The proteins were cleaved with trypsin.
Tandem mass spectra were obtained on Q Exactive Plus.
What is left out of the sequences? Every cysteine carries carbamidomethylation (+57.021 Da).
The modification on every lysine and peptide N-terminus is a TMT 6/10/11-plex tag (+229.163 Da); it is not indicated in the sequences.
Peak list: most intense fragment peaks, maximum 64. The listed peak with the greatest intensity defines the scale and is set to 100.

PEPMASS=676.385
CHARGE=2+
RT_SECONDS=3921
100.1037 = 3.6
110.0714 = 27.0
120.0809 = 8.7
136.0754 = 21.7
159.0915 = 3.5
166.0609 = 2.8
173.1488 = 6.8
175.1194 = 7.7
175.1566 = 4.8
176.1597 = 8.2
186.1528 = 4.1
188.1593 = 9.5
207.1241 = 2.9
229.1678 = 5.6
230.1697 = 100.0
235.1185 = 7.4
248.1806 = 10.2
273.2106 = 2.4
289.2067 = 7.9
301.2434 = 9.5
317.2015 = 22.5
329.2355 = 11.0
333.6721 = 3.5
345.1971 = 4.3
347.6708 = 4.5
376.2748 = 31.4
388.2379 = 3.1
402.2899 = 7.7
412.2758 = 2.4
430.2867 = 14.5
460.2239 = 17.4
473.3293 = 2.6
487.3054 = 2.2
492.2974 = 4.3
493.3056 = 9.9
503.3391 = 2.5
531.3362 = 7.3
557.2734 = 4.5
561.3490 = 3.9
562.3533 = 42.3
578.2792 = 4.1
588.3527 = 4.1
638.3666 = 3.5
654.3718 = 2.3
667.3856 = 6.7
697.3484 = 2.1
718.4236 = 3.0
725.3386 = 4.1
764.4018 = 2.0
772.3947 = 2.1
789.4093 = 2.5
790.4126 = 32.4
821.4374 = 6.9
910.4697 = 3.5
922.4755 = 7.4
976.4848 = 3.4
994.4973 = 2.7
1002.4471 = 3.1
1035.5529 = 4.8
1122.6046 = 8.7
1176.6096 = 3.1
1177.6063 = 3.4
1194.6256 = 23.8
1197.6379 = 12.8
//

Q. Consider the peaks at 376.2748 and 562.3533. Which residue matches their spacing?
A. It works out to 186.0785, which fits tryptophan (W) (residue mass 186.0793).

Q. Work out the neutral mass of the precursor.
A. 1350.755 Da; that is (m/z − 1.00728) times 2.

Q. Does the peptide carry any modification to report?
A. No modification to report.

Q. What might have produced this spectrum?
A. SLTGSDWK
Reliability: 99%

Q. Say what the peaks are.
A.
376.27: y1+
562.35: y2+
764.40: y4+
821.44: y5+
922.48: y6+
1035.55: y7+
317.20: b1+
430.29: b2+
531.34: b3+
588.35: b4+
790.41: b6+
976.48: b7+
412.28: b2-H2O+
772.39: b6-H2O+
289.21: a1+
402.29: a2+
503.34: a3+
667.39: p-H2O++
159.09: imm W
230.17: intact tag

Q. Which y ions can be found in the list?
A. y1, y2, y4, y5, y6 and y7.

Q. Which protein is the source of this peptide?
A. Ig-like domain-containing protein (A0AAA9THP6), residues 166 to 173.

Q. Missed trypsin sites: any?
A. The peptide contains none.